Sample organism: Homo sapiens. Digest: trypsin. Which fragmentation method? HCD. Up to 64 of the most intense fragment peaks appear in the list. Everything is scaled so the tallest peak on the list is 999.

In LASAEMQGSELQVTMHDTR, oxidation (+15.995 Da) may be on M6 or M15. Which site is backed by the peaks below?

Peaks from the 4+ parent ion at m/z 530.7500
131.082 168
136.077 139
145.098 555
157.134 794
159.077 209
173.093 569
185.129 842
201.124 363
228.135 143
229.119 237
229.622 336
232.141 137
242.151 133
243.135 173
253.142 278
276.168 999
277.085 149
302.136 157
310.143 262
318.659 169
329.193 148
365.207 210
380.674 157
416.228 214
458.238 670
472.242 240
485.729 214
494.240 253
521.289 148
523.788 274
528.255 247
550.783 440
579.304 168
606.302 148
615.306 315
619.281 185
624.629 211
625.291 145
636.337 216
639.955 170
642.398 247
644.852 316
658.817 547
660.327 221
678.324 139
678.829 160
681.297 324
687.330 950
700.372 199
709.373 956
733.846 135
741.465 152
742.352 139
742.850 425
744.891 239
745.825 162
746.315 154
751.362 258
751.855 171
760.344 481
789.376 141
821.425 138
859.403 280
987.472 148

It sits on M6: LASAEM[+15.9949]QGSELQVTMHDTR. Localization to M6 is in line with y11^2 at 658.817, y12^2 at 687.330 and y6 at 760.344; localization to M15 is not.

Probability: 0.99
Matched peaks: {"int AS-CO": 131.08, "a2": 157.13, "int AS": 159.08, "b2": 185.13, "int VT": 201.12, "int QV": 228.14, "int LQ": 242.15, "int EL": 243.14, "y2": 276.17, "int EM[+15.9949]": 277.09, "y6^2": 380.67, "b5": 472.24, "y8-NH3^2": 485.73, "y8^2": 494.24, "y4": 528.26, "y9^2": 550.78, "y10-H2O^2": 606.30, "y10^2": 615.31, "b6": 619.28, "y11^2": 658.82, "y12-H2O^2": 678.32, "y12-H2O^2 isotope": 678.83, "y12^2": 687.33, "y13-H2O^2": 742.35, "y13-NH3^2": 742.85, "y13^2": 751.36, "y6": 760.34, "y8": 987.47}